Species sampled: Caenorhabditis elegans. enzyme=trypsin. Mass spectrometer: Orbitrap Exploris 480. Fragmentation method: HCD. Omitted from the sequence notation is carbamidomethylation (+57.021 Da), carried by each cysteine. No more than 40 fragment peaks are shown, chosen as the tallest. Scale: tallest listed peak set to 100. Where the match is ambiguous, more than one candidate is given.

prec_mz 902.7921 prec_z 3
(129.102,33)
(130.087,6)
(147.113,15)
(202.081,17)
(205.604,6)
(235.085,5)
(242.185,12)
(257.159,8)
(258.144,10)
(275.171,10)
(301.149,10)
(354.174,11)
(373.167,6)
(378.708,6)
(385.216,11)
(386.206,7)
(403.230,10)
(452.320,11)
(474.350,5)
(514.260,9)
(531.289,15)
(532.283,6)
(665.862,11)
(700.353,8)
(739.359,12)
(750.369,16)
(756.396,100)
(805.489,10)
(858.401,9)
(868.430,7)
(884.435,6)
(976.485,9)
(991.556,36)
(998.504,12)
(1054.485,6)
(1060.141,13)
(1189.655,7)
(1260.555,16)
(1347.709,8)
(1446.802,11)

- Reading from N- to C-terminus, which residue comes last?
  K (lysine).

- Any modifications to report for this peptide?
  Yes, namely oxidation on M17.

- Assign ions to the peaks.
  y1 +K = 147.113 | y2 +Q = 275.171 | y3 +Q = 403.230 | y4 +Q = 531.289 | y6 +PQ = 756.396 | y6²⁺ = 378.708 | y8 +NQ = 998.504 | y10 +DM(ox) = 1260.555 | y15²⁺ = 858.401 | b2 +KL = 242.185 | b4 +PI = 452.320 | b8 = 805.489 | b10 +GE = 991.556 | b12 +PT = 1189.655 | b14 +GT = 1347.709 | b15 +V = 1446.802 | y1-H2O = 129.102 | y1-NH3 = 130.087 | y2-H2O = 257.159 | y2-NH3 = 258.144 | y3-H2O = 385.216 | y3-NH3 = 386.206 | y4-NH3 = 514.260 | y6-NH3 = 739.359 | b14-NH3²⁺ = 665.862 | internal QPQ = 354.174

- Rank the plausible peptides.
  KLPIGPAQGEPTGTVDM(ox)NQPQQQQK (confident)

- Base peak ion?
  m/z 756.396 corresponds to y6, i.e. the last 6 residues (PQQQQK), charge 1+.

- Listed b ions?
  b2, b4, b8, b10, b12, b14 and b15.

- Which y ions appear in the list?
  y1, y2, y3, y4, y6, y8, y10 and y15.